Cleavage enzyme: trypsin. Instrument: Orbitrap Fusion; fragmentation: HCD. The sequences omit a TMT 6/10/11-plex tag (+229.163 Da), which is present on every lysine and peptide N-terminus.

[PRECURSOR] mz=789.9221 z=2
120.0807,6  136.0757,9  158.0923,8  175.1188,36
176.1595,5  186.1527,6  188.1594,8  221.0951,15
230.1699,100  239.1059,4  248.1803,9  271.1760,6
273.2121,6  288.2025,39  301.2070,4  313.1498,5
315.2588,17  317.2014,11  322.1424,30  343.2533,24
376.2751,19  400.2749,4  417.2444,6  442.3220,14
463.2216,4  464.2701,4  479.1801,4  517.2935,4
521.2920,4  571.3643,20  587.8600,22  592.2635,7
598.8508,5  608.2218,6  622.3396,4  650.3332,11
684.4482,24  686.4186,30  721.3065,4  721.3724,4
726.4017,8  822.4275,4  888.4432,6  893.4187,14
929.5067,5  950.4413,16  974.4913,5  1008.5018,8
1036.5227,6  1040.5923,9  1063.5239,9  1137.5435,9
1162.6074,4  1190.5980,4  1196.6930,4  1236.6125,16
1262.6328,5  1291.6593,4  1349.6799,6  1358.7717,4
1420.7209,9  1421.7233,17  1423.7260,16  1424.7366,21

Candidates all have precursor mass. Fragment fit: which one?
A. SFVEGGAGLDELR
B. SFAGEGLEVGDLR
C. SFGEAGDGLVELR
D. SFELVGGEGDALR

Answer: C
Matched b and y ions by option: 8 for A, 7 for B, 14 for C and 6 for D.

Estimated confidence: 99%
Fragment matches:
imm F: 120.0807
y1-NH3: 158.0923
y1: 175.1188
cleaved tag: 230.1699
y2-NH3: 271.1760
y2: 288.2025
b1: 317.2014
y3: 417.2444
b2: 464.2701
b3: 521.2920
a4: 622.3396
b4: 650.3332
y6: 686.4186
b5: 721.3724
b7: 893.4187
y9: 929.5067
b8: 950.4413
b9: 1063.5239
y12: 1262.6328